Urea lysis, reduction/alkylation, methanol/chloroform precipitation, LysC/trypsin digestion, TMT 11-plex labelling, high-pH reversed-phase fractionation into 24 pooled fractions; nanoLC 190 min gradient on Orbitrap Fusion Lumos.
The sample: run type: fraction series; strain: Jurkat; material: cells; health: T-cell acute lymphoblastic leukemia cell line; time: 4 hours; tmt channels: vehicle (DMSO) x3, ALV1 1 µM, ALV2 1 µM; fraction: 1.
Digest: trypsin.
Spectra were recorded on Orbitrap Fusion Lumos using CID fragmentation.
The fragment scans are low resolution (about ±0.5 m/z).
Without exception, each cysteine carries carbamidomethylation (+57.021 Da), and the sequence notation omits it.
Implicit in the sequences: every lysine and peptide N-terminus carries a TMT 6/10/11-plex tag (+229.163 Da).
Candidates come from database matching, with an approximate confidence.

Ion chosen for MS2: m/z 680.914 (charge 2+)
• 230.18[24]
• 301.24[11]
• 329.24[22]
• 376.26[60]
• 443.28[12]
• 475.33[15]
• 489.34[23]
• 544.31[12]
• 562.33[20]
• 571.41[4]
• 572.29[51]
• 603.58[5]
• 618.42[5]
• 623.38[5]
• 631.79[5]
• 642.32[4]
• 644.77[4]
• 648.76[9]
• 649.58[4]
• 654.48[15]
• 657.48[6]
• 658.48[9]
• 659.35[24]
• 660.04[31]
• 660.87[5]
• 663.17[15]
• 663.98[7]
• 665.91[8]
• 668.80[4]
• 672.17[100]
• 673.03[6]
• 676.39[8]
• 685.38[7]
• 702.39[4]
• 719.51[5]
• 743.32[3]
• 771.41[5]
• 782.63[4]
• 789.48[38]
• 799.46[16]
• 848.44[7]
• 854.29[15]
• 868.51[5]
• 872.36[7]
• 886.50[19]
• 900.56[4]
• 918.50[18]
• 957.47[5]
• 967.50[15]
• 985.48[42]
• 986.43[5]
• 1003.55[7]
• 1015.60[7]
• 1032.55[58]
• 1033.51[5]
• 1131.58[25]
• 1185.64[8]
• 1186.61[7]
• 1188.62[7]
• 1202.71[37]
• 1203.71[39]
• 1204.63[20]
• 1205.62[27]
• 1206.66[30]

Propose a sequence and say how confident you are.
#1 VNELNSVK (confidence 99%)

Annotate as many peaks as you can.
376.26 is y1, 475.33 is y2, 562.33 is y3, 676.39 is y4, 789.48 is y5, 918.50 is y6, 1032.55 is y7, 329.24 is b1, 443.28 is b2, 572.29 is b3, 685.38 is b4, 799.46 is b5, 886.50 is b6, 985.48 is b7, 658.48 is y4-18, 659.35 is y4-17, 900.56 is y6-18, 1015.60 is y7-17, 868.51 is b6-18, 967.50 is b7-18, 301.24 is a1, 657.48 is a4, 544.31 is a3 or y3-18, 672.17 is parent-18(2+), 986.43 is b7 iso1, 1033.51 is y7 iso1

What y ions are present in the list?
y1, y2, y3, y4, y5, y6 and y7.